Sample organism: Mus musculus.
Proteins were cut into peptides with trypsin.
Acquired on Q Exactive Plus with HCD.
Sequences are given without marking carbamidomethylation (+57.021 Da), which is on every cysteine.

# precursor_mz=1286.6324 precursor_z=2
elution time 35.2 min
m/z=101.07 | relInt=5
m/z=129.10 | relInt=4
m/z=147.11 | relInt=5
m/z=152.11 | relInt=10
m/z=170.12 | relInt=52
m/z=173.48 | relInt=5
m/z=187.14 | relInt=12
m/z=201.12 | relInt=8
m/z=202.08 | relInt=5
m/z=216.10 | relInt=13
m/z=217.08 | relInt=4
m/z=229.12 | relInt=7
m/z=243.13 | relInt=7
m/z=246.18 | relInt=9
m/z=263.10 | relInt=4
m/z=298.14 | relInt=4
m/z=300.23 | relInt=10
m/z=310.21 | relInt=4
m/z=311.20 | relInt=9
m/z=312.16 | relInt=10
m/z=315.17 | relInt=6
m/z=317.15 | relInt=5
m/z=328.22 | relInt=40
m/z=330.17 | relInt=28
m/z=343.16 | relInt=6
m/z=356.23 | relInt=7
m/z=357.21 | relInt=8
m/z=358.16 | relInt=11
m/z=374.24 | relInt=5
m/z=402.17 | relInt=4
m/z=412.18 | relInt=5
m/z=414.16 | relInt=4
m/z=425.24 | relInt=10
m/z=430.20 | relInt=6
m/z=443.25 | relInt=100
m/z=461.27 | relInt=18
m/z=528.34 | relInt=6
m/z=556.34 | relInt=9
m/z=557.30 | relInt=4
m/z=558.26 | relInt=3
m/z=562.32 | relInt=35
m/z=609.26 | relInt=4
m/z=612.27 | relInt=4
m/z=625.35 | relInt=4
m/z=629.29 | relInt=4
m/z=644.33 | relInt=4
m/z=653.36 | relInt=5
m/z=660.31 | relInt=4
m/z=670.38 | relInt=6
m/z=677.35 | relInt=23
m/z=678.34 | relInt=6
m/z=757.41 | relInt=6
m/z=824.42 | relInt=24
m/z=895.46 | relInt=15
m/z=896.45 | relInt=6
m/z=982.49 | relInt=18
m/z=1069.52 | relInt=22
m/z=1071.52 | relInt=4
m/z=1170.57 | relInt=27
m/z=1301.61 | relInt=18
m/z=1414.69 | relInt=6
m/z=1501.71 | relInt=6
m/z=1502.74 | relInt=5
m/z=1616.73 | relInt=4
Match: LK(+86.04)DLNSQADSLMTSSAFDTSQVK
Match probability: 90%
Alternatives: nothing close
Elemental formula: C108H178N28O42S
Precursor mass error: +5.0 ppm
Intensity explained: 76%
Species: Mus musculus
Neutral mass: 2571.250 Da
Order not fixed by the main ion series: L1-K2, Q7-D9
Identified fragments: [(101.07, "immonium Q"), (129.10, "y1-H2O"), (147.11, "y1"), (201.12, "int SL"), (202.08, "int NS"), (216.10, "int SQ"), (217.08, "int DT"), (229.12, "int DL"), (246.18, "y2"), (263.10, "int FD"), (300.23, "a2"), (310.21, "b2-H2O"), (311.20, "b2-NH3"), (315.17, "int LNS"), (317.15, "int TSQ"), (328.22, "b2"), (330.17, "int K(+86.04)D"), (343.16, "int DLN"), (356.23, "y3-H2O"), (357.21, "y3-NH3"), (374.24, "y3"), (402.17, "int SQAD"), (425.24, "b3-H2O"), (430.20, "int DLNS"), (443.25, "b3"), (461.27, "y4"), (528.34, "a4"), (556.34, "b4"), (557.30, "int K(+86.04)DLN"), (562.32, "y5"), (653.36, "b5-NH3"), (670.38, "b5"), (677.35, "y6"), (757.41, "b6"), (824.42, "y7"), (895.46, "y8"), (982.49, "y9"), (1069.52, "y10"), (1170.57, "y11"), (1301.61, "y12"), (1414.69, "y13"), (1501.71, "y14")]